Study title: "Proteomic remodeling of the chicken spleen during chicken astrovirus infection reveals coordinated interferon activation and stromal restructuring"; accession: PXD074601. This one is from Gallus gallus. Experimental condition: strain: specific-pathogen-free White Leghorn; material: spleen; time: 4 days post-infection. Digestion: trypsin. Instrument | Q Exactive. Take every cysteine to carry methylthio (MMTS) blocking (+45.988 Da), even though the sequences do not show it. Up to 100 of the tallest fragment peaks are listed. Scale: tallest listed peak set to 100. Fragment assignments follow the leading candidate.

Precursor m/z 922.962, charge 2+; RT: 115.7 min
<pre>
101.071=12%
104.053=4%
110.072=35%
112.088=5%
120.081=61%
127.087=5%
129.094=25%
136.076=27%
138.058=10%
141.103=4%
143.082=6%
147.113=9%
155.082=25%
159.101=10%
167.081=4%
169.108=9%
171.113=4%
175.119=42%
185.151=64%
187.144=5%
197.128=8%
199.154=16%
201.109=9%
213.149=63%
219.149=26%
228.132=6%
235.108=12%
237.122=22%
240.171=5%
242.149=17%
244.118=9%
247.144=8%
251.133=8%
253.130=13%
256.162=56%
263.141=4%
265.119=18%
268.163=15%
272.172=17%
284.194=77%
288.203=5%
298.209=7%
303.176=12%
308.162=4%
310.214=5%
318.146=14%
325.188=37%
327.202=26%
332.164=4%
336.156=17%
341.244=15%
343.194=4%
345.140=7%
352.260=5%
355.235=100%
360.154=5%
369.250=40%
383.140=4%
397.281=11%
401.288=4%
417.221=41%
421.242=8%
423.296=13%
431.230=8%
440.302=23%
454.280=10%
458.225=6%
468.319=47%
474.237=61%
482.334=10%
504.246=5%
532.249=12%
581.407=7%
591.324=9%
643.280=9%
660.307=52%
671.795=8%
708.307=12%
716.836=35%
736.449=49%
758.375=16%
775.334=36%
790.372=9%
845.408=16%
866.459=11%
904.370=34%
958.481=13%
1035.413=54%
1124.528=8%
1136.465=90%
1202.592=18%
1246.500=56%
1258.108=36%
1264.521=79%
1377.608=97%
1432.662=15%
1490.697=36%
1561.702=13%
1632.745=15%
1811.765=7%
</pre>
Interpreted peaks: 175.119 -> y1 +R, 303.176 -> y2 +Q, 417.221 -> y3 +N, 532.249 -> y4 +D, 660.307 -> y5 +Q, 775.334 -> y6 +D, 904.370 -> y7 +E, 1035.413 -> y8 +M, 1136.465 -> y9 +T, 1264.521 -> y10 +Q, 1377.608 -> y11 +L, 1490.697 -> y12 +L, 1632.745 -> y14 +AA, 284.194 -> b3 +VIA, 355.235 -> b4 +A, 468.319 -> b5 +L, 581.407 -> b6 +L, 643.280 -> y5-NH3, 1246.500 -> y10-H2O, 143.082 -> int. AA, 242.149 -> int. LQ, 369.250 -> int. IAAL, 474.237 -> int. LQTM, 101.071 -> immonium Q, 104.053 -> immonium M, 112.088 -> immonium R-NH3
Top candidate: VIAALLQTMEDQDNQR
Confidence: 0.99
Lower-ranked matches: none close
Modifications: none | Explained intensity: 48% | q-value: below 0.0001 | Protein match: Importin-5 (IPO5, A0A8V0XP15) | Species: Gallus gallus | Stretches of unproven order: V1-I2